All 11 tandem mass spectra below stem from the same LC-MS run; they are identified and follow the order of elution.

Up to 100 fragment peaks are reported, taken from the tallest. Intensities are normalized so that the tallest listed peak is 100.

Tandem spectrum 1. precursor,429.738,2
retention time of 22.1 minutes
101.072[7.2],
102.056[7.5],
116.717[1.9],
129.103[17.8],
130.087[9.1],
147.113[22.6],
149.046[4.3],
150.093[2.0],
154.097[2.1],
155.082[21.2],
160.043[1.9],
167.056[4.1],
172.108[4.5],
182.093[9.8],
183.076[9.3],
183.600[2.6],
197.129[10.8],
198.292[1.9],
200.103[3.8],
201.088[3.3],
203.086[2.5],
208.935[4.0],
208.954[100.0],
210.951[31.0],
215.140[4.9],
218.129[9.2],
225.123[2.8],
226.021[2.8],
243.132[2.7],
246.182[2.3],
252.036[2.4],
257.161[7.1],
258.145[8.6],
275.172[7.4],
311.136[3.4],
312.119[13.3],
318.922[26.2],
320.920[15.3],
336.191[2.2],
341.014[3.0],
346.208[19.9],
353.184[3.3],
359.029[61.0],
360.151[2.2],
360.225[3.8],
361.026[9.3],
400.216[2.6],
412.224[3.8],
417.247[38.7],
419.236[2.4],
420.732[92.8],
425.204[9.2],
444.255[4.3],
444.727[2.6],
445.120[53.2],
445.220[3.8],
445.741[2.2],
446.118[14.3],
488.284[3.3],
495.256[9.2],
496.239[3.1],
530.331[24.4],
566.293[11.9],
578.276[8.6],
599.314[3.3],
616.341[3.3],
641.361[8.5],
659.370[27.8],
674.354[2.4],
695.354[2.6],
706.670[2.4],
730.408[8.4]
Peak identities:
147.113 → y1
275.172 → y2
346.208 → y3
417.247 → y4
530.331 → y5
659.370 → y6
730.408 → y7
200.103 → b2
129.103 → y1-H2O
130.087 → y1-NH3
257.161 → y2-H2O
258.145 → y2-NH3
400.216 → y4-NH3
641.361 → y6-H2O
182.093 → b2-H2O
183.076 → b2-NH3
311.136 → b3-H2O
312.119 → b3-NH3
425.204 → b4-NH3
495.256 → b5-H2O
496.239 → b5-NH3
566.293 → b6-H2O
101.072 → a1
172.108 → a2
420.732 → prec-H2O++
201.088 → internal AE
215.140 → internal EL-CO
225.123 → internal EL-H2O
243.132 → internal EL
102.056 → imm E
Potential peptides:
* QAELAAQK (prob. 99%)
Mods: none
Chemical formula: C36H63N11O13
Taxon: Rattus norvegicus
Measured neutral mass: 857.461 Da
Residues whose order the peaks leave open: none

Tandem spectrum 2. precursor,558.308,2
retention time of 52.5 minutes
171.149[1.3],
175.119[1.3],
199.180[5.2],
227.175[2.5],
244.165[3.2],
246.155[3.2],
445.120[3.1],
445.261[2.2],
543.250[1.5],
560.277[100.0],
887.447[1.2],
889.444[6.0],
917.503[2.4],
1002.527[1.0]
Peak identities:
244.165 → y2
889.444 → y8
1002.527 → y9
227.175 → b2
199.180 → a2
Potential peptides:
* ILSC[Carbamidomethyl]GELVPK (prob. 90%)
Mods: carbamidomethylation on C4
Chemical formula: C49H86N12O15S
Taxon: Rattus norvegicus
Measured neutral mass: 1114.601 Da
Residues whose order the peaks leave open: S3-V8, P9-K10

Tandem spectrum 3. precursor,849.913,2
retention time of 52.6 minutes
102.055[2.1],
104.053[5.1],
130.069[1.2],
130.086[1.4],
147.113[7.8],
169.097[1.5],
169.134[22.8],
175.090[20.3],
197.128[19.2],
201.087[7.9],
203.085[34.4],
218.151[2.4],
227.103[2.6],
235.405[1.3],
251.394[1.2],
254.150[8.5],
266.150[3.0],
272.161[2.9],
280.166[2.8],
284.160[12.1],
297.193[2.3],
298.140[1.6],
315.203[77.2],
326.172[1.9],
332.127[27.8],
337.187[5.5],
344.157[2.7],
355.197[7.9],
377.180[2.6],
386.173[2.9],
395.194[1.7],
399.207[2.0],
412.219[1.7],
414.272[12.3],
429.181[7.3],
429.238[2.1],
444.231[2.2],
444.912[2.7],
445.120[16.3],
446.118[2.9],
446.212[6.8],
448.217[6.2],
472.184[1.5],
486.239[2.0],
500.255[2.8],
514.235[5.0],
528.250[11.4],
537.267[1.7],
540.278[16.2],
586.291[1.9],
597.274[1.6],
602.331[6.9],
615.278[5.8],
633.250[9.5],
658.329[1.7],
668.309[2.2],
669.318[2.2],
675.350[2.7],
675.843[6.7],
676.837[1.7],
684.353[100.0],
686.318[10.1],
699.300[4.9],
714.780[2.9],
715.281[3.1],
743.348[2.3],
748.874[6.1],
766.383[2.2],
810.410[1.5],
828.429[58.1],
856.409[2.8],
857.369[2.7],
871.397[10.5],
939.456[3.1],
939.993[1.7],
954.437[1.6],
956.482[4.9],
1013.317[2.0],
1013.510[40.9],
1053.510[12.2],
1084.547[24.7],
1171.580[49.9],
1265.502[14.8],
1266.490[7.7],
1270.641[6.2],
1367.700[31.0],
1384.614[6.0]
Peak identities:
147.113 → y1
218.151 → y2
315.203 → y3
414.272 → y4
602.331 → y6
828.429 → y8
956.482 → y9
1013.510 → y10
1084.547 → y11
1171.580 → y12
586.291 → y12++
1270.641 → y13
1367.700 → y14
684.353 → y14++
748.874 → y15++
203.085 → b2
332.127 → b3
429.181 → b4
528.250 → b5
615.278 → b6
686.318 → b7
871.397 → b9
1384.614 → b14
130.086 → y1-NH3
297.193 → y3-H2O
810.410 → y8-H2O
939.456 → y9-NH3
675.350 → y14-H2O++
675.843 → y14-NH3++
597.274 → b6-H2O
668.309 → b7-H2O
175.090 → a2
500.255 → a5
169.097 → internal PA
169.134 → internal PV-CO
197.128 → internal PV
201.087 → internal AE
227.103 → internal EP
266.150 → internal PVS-H2O
284.160 → internal PVS
298.140 → internal AEP
326.172 → internal EPV
344.157 → internal SAGQ
355.197 → internal PVSA
399.207 → internal MVPA
412.219 → internal PVSAG
514.235 → internal PEGMV
540.278 → internal PVSAGQ
102.055 → imm E
104.053 → imm M
Potential peptides:
* MAEPVSAGQPEGMVPAK (prob. 99%)
Mods: none
Chemical formula: C72H119N19O24S2
Taxon: Rattus norvegicus
Measured neutral mass: 1697.811 Da
Residues whose order the peaks leave open: M1-A2, P10-E11, G12-M13

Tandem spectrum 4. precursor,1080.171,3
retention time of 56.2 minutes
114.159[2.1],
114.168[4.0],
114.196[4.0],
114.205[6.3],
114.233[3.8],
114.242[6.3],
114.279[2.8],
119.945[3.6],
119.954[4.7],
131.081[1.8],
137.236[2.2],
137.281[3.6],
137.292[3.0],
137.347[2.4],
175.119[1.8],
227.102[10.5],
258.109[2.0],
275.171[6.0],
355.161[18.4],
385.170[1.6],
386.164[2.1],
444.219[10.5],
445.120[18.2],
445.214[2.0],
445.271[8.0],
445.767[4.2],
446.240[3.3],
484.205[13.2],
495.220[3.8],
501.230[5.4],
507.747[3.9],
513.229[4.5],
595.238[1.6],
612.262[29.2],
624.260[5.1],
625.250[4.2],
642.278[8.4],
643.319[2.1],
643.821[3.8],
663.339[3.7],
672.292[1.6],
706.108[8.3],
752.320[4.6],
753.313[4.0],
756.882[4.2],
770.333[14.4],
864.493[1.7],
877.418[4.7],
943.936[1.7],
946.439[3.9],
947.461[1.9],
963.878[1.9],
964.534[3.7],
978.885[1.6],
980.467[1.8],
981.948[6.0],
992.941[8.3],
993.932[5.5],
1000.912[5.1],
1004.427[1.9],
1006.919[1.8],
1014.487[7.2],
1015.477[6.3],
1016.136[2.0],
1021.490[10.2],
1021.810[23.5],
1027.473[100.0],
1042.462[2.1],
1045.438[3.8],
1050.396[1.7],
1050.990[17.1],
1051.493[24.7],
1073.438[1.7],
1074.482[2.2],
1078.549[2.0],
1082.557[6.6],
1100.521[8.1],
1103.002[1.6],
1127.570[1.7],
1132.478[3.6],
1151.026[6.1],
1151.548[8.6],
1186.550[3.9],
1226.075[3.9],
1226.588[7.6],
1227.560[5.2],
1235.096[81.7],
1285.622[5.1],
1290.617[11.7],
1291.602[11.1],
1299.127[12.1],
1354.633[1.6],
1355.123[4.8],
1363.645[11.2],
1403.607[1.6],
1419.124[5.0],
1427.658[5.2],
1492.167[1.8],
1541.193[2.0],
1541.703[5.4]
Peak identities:
275.171 → y2
877.418 → y8
1014.487 → y9
507.747 → y9++
1127.570 → y10
1285.622 → y12
643.319 → y12++
756.882 → y14++
1050.990 → y19++
1100.521 → y20++
1151.026 → y21++
1186.550 → y22++
1235.096 → y23++
1299.127 → y24++
1363.645 → y25++
1427.658 → y26++
1492.167 → y27++
1027.473 → y28+++
385.170 → b4
513.229 → b5
642.278 → b6
770.333 → b7
1042.462 → y19-NH3++
1226.075 → y23-H2O++
1226.588 → y23-NH3++
1290.617 → y24-NH3++
1354.633 → y25-H2O++
1355.123 → y25-NH3++
495.220 → b5-H2O
624.260 → b6-H2O
625.250 → b6-NH3
752.320 → b7-H2O
753.313 → b7-NH3
131.081 → a2
1074.482 → prec-NH3+++
355.161 → internal PEQ
386.164 → internal QEQ
484.205 → internal PEQE
612.262 → internal PEQEQ
1051.493 → y19++ isotope
Potential peptides:
* SAPEQEQPATVSQEEDQVSAIHSSEGLEQK (prob. 99%)
Mods: none
Chemical formula: C133H212N38O56
Measured neutral mass: 3237.491 Da
Residues whose order the peaks leave open: S1-A2, S12-D16, Q17-V18, S19-A20, S23-E28, Q29-K30

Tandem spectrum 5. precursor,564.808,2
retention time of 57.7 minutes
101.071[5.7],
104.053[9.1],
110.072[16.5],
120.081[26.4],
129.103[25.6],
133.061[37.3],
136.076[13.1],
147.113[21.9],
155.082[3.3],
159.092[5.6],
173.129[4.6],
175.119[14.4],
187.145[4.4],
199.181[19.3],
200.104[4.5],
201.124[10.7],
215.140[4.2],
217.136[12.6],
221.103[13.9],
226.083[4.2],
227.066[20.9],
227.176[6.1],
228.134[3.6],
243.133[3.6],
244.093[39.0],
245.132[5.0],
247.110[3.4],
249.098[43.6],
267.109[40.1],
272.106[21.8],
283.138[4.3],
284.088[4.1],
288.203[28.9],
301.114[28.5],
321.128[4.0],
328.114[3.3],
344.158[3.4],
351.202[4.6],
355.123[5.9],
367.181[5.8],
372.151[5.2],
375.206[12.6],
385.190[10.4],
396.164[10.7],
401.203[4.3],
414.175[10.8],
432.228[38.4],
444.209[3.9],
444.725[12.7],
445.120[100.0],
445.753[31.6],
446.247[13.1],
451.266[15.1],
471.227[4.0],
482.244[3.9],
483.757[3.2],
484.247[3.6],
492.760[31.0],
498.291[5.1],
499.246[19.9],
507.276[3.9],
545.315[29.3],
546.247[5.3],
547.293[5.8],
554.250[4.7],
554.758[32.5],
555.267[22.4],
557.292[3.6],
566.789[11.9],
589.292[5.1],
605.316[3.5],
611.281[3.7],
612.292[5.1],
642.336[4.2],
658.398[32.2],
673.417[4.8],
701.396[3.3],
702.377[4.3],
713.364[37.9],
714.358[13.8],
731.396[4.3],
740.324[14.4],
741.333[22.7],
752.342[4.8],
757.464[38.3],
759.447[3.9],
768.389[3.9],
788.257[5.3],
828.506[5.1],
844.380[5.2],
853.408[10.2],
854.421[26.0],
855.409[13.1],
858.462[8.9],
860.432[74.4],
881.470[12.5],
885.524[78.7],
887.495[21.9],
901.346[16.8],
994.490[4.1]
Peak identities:
147.113 → y1
375.206 → y3
432.228 → y4
545.315 → y5
658.398 → y6
757.464 → y7
828.506 → y8
885.524 → y9
244.093 → b2
301.114 → b3
372.151 → b4
471.227 → b5
129.103 → y1-H2O
226.083 → b2-H2O
227.066 → b2-NH3
284.088 → b3-NH3
355.123 → b4-NH3
344.158 → a4
228.134 → internal GAV
101.071 → imm Q
104.053 → imm M
Potential peptides:
* DQGAVLLGPMK (prob. 99%)
Mods: none
Chemical formula: C49H85N13O15S
Taxon: Rattus norvegicus
Measured neutral mass: 1127.601 Da
Residues whose order the peaks leave open: D1-Q2, P9-M10

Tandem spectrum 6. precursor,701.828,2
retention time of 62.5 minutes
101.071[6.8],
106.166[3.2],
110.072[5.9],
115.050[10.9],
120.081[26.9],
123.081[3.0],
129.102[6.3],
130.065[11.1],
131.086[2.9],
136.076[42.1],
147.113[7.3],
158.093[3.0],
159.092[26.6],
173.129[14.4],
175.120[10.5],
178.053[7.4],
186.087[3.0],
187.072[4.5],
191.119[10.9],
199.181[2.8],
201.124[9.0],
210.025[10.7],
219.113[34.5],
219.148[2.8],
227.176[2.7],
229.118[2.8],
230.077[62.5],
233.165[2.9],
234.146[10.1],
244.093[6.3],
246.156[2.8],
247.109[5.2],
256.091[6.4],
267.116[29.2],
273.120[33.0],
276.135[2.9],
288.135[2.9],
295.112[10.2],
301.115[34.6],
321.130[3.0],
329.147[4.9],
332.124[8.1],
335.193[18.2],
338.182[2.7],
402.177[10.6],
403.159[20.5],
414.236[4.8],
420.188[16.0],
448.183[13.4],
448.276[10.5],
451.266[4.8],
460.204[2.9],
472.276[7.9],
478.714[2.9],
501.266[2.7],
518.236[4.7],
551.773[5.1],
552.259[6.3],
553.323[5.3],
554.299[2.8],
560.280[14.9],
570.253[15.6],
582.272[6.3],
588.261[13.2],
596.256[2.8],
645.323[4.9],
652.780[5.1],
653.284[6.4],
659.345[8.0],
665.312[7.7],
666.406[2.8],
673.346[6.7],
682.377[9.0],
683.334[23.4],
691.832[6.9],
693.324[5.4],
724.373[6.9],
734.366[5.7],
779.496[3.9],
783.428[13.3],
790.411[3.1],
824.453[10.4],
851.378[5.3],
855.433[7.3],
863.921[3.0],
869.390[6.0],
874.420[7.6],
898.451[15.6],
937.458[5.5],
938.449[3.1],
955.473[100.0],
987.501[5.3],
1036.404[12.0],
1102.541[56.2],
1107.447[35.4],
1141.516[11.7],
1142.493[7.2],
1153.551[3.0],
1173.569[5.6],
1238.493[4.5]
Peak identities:
147.113 → y1
234.146 → y2
335.193 → y3
448.276 → y4
682.377 → y6
783.428 → y7
898.451 → y8
955.473 → y9
1102.541 → y10
551.773 → y10++
1173.569 → y11
115.050 → b2
230.077 → b3
301.115 → b4
448.183 → b5
129.102 → y1-H2O
937.458 → y9-H2O
938.449 → y9-NH3
273.120 → a4
420.188 → a5
244.093 → internal GDA
276.135 → internal AFG
120.081 → imm F
Potential peptides:
* GGDAFGDTSFLTSK (prob. 99%)
Mods: none
Chemical formula: C61H91N15O23
Taxon: Rattus norvegicus
Measured neutral mass: 1401.641 Da
Residues whose order the peaks leave open: S9-F10

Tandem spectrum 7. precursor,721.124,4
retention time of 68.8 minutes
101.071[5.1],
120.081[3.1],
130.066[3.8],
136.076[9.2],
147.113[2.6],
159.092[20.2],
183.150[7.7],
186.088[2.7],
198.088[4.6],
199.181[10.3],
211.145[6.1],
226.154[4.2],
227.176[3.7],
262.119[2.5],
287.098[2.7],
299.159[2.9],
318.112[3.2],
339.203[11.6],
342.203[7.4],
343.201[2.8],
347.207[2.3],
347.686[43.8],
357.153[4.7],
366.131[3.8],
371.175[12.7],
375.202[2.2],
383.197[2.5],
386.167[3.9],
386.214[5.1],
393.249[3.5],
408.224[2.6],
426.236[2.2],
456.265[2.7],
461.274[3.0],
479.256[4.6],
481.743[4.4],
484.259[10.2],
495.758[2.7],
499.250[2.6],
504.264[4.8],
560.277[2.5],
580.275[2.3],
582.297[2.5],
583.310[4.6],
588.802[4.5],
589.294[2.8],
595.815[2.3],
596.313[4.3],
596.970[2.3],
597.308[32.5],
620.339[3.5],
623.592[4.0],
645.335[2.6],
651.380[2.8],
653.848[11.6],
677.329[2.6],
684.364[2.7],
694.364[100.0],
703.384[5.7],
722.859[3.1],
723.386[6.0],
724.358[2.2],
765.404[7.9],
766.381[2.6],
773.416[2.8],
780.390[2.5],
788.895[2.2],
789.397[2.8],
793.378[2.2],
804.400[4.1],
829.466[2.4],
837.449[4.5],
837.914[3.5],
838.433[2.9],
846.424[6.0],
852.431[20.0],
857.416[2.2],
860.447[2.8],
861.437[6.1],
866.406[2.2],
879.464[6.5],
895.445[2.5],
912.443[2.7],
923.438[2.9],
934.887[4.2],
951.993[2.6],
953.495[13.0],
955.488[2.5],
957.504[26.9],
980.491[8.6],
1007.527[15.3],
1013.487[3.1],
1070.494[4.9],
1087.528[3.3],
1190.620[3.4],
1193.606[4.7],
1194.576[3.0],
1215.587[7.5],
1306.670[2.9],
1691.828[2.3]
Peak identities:
386.214 → y3
597.308 → y5
299.159 → y5++
694.364 → y6
347.686 → y6++
765.404 → y7
383.197 → y7++
852.431 → y8
980.491 → y9
1190.620 → y11
595.815 → y11++
186.088 → b2
357.153 → b4
582.297 → b6
780.390 → b8
879.464 → b9
1007.527 → b10
504.264 → b10++
1193.606 → b11
1306.670 → b12
653.848 → b12++
703.384 → b13++
1691.828 → b16
846.424 → b16++
580.275 → y5-NH3
677.329 → y6-NH3
481.743 → y9-H2O++
495.758 → b10-NH3++
588.802 → b11-NH3++
645.335 → b12-NH3++
837.914 → b16-NH3++
183.150 → internal PL-CO
211.145 → internal PL
226.154 → internal PK
287.098 → internal NGD
339.203 → internal PLQ
386.167 → internal VNGD
426.236 → internal PTVQ
651.380 → internal PKPTVQ
101.071 → imm Q
159.092 → imm W
Potential peptides:
* ANGNPKPTVQWLVNGDPLQSAPPNPNR (prob. 99%)
Mods: none
Chemical formula: C126H197N39O39
Taxon: Rattus norvegicus
Measured neutral mass: 2880.467 Da
Residues whose order the peaks leave open: A1-N2, G3-N4, P5-K6, P7-T8, N14-D16, P17-L18, P23-N24, P25-R27

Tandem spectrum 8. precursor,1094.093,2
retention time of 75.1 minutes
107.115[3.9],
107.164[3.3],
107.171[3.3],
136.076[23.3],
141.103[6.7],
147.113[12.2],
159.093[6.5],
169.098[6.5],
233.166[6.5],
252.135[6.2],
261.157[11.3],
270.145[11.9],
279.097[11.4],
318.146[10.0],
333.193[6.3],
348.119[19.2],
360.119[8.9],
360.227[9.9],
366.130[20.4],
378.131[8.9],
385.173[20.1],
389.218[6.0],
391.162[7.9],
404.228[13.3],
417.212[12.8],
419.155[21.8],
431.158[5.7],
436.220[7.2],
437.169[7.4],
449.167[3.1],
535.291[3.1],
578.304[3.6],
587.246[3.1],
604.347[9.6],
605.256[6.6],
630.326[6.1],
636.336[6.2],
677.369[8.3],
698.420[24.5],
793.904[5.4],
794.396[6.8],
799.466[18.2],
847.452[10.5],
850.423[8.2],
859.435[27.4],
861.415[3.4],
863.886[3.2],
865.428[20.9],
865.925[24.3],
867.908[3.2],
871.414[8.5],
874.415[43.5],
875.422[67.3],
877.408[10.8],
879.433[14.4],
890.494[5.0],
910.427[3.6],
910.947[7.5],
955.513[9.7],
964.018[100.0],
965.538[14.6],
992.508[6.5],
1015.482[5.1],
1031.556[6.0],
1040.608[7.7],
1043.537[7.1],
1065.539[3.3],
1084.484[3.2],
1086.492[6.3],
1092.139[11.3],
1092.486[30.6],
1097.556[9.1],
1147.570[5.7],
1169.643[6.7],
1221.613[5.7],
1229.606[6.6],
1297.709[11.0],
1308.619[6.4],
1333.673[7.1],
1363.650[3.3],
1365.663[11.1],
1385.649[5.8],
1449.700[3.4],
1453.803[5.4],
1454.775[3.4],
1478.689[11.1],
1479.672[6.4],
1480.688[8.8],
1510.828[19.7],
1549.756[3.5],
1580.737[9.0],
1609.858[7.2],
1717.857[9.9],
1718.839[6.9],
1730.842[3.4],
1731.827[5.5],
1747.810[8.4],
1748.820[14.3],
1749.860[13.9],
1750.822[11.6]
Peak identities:
147.113 → y1
360.227 → y3
698.420 → y7
799.466 → y8
1040.608 → y11
1169.643 → y12
1297.709 → y13
1453.803 → y15
1510.828 → y16
964.018 → y20++
261.157 → b2
578.304 → b5
677.369 → b6
890.494 → b9
1147.570 → b11
955.513 → y20-NH3++
233.166 → a2
252.135 → internal TPA-H2O
270.145 → internal TPA
318.146 → internal PGY
417.212 → internal PGYV
136.076 → imm Y
Potential peptides:
* FLPGYVGGVQEGAITPAGIVNK (prob. 99%)
Mods: none
Chemical formula: C101H159N25O29
Taxon: Rattus norvegicus
Measured neutral mass: 2186.171 Da
Residues whose order the peaks leave open: F1-L2, P3-Y5, G8-V9, G12-I14, P16-I19, V20-N21

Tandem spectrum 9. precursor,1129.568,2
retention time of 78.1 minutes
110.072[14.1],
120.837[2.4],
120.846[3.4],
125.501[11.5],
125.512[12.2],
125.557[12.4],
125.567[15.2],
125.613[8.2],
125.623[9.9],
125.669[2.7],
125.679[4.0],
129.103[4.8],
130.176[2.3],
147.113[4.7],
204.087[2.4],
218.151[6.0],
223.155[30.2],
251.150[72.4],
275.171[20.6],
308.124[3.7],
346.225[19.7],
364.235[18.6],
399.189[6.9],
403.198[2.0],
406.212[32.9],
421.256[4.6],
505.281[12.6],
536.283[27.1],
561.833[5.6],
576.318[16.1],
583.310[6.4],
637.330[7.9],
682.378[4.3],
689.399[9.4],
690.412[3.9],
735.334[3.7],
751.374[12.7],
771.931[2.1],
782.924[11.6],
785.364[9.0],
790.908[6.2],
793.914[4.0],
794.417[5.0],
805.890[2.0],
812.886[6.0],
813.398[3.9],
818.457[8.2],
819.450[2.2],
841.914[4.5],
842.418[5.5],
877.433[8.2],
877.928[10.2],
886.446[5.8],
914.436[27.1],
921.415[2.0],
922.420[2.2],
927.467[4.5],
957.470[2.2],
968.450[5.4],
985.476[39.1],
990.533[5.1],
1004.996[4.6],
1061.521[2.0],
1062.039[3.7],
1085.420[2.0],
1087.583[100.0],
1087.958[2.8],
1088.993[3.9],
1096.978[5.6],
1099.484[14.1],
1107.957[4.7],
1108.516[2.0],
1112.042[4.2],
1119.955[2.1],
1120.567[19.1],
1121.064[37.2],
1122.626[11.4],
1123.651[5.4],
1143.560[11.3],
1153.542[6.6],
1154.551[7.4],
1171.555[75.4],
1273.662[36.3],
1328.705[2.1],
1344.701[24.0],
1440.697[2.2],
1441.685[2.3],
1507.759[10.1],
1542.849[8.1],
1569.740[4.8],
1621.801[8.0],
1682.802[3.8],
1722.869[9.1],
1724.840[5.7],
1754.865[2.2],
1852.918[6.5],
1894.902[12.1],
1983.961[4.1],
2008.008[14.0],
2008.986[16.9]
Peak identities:
147.113 → y1
218.151 → y2
275.171 → y3
406.212 → y4
505.281 → y5
576.318 → y6
689.399 → y7
990.533 → y10
1087.583 → y11
1273.662 → y12
1344.701 → y13
1507.759 → y14
1621.801 → y15
1722.869 → y16
1894.902 → y18
251.150 → b2
364.235 → b3
421.256 → b4
536.283 → b5
637.330 → b6
751.374 → b7
914.436 → b8
985.476 → b9
1171.555 → b10
1440.697 → b13
1569.740 → b14
785.364 → b14++
1682.802 → b15
841.914 → b15++
877.433 → b16++
1852.918 → b17
1983.961 → b18
129.103 → y1-H2O
346.225 → b3-H2O
968.450 → b9-NH3
1153.542 → b10-H2O
223.155 → a2
886.446 → a8
1143.560 → a10
1120.567 → prec-H2O++
1121.064 → prec-NH3++
399.189 → internal PTAE
583.310 → internal PTAEIA
110.072 → imm H
842.418 → b15++ isotope
877.928 → b16++ isotope
1154.551 → b10-H2O isotope
Potential peptides:
* HLLGDTNYAWPTAEIAVMGAK (prob. 99%)
Mods: none
Chemical formula: C102H156N26O30S
Taxon: Rattus norvegicus
Measured neutral mass: 2257.121 Da
Residues whose order the peaks leave open: H1-L2, T12-A13

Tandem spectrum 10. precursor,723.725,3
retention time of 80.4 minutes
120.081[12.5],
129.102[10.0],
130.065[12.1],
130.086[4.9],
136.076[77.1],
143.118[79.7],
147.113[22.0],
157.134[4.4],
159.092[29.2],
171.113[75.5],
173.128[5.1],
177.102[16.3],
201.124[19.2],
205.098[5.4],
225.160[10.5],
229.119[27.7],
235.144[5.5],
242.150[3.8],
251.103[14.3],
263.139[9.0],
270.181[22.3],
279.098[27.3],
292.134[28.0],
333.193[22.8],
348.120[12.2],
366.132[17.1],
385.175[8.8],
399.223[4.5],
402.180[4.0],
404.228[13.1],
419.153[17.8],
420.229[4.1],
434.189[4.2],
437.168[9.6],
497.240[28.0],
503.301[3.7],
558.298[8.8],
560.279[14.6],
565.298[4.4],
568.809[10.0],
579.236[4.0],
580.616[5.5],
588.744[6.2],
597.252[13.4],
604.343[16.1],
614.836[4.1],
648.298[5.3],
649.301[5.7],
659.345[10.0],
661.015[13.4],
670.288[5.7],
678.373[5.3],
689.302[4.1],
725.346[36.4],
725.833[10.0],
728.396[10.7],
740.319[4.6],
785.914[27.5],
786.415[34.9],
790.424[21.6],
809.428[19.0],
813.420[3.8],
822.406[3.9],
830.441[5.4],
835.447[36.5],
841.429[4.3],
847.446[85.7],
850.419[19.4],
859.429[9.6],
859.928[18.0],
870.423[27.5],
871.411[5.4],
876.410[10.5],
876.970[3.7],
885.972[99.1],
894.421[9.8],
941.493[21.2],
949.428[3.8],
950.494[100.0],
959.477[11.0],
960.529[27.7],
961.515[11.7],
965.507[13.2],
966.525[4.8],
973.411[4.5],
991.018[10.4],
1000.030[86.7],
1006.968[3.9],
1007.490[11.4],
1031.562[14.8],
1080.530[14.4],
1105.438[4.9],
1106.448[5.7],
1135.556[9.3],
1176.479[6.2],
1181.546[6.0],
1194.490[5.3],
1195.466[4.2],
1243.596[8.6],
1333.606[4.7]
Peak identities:
147.113 → y1
333.193 → y2
420.229 → y3
959.477 → y8
558.298 → y9++
614.836 → y10++
728.396 → y12++
785.914 → y13++
835.447 → y14++
885.972 → y15++
950.494 → y16++
1000.030 → y17++
171.113 → b2
270.181 → b3
399.223 → b4
941.493 → b9
129.102 → y1-H2O
130.086 → y1-NH3
876.970 → y15-H2O++
991.018 → y17-H2O++
143.118 → a2
173.128 → internal TV-CO
201.124 → internal TV
229.119 → internal VE
159.092 → imm W
786.415 → y13++ isotope
Potential peptides:
* AVVETVDNLLRPEALESWK (prob. 99%)
Mods: none
Chemical formula: C97H157N25O31
Taxon: Rattus norvegicus
Measured neutral mass: 2168.153 Da
Residues whose order the peaks leave open: A1-V2, N8-L9, P12-E16

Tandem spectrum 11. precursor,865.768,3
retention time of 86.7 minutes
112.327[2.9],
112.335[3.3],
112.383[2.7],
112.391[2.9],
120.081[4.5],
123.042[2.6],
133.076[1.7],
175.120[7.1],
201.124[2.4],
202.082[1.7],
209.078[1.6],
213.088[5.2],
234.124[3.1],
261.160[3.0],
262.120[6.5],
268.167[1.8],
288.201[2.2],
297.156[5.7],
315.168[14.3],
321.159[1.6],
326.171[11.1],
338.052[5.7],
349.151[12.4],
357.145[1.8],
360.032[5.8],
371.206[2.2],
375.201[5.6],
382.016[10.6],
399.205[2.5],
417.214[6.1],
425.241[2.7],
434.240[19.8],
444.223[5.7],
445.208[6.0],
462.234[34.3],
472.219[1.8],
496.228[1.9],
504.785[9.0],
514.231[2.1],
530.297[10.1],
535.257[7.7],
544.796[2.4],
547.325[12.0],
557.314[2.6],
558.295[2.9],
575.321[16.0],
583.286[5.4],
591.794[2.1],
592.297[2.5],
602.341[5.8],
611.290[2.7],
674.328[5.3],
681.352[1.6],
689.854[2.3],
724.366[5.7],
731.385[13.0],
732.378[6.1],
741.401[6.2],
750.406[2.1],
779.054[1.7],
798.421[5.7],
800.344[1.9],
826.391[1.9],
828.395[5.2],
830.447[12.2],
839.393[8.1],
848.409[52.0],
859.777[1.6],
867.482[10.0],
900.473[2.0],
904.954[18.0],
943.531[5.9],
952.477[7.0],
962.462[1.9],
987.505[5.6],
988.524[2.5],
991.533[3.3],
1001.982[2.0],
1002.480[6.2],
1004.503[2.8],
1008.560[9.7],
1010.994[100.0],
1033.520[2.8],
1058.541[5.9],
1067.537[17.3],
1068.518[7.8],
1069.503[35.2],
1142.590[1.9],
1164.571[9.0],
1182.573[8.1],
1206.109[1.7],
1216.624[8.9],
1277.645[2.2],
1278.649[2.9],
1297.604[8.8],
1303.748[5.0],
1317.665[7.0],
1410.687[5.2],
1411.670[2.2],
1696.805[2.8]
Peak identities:
175.120 → y1
288.201 → y2
828.395 → y7
1069.503 → y10
535.257 → y10++
1182.573 → y11
591.794 → y11++
1297.604 → y12
1410.687 → y13
848.409 → y16++
904.954 → y17++
962.462 → y18++
1010.994 → y19++
201.124 → b2
315.168 → b3
462.234 → b4
575.321 → b5
900.473 → b8
1067.537 → b20++
1164.571 → y11-H2O
583.286 → y11-NH3++
839.393 → y16-H2O++
1002.480 → y19-NH3++
1058.541 → y20-H2O++
297.156 → b3-H2O
444.223 → b4-H2O
445.208 → b4-NH3
557.314 → b5-H2O
558.295 → b5-NH3
1001.982 → b19-NH3++
434.240 → a4
547.325 → a5
859.777 → prec-H2O+++
202.082 → internal SN
213.088 → internal PD
234.124 → internal NF-CO
261.160 → internal FL
262.120 → internal NF
268.167 → internal LPG
326.171 → internal LPD
349.151 → internal SNF
375.201 → internal NFL
399.205 → internal LPGM
514.231 → internal PGMID
611.290 → internal PDLPGM
120.081 → imm F
592.297 → y11++ isotope
Potential peptides:
* LSNFLPDLPGMIDLPGSHDNSSLR (prob. 99%)
Mods: none
Chemical formula: C113H179N31O37S
Taxon: Rattus norvegicus
Measured neutral mass: 2594.282 Da
Residues whose order the peaks leave open: L1-S2, P9-M11, P15-S17, H18-N20

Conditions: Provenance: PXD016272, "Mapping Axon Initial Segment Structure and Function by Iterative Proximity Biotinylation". organism=Rattus norvegicus. Sample conditions: strain: Sprague-Dawley; material: primary hippocampal neurons; extract: streptavidin pull-down of biotinylated proteins. Proteins were cut into peptides with trypsin. Fragmentation technique: HCD.